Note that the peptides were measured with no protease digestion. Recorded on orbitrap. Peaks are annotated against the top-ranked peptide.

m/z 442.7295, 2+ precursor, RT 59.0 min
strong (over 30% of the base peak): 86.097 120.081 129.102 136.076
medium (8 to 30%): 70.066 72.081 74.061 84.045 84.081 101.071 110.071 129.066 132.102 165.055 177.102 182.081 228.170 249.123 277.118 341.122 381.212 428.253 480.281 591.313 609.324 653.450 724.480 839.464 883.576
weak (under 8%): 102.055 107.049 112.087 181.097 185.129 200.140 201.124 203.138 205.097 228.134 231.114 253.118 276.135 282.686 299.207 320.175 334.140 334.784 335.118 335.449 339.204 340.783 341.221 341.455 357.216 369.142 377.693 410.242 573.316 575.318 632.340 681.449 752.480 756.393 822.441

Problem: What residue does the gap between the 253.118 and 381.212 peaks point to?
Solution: The gap comes to 128.094. The residue that fits is lysine (K), residue mass 128.095.

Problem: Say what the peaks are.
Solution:
182.081	y(1)
253.118	y(2)
381.212	y(3)
480.281	y(4)
609.324	y(5)
756.393	y(6)
129.066	b(2)
276.135	b(3)
632.340	b(6)
591.313	y(5)-H2O
101.071	a(2)
299.207	int VKA
334.140	int GFE
339.204	int EVK-H2O
357.216	int EVK
428.253	int EVKA
72.081	immonium V
84.045	immonium E-H2O
84.081	immonium K-NH3
102.055	immonium E
120.081	immonium F
136.076	immonium Y

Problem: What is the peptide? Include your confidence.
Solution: AGFEVKAY
ID confidence: confident

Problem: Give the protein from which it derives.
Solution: F-box only protein 11 (FBXO11, Q86XK2), residues 480 to 487.

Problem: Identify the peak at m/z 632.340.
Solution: m/z 632.340 is b(6): the first 6 residues (AGFEVK), charge 1+.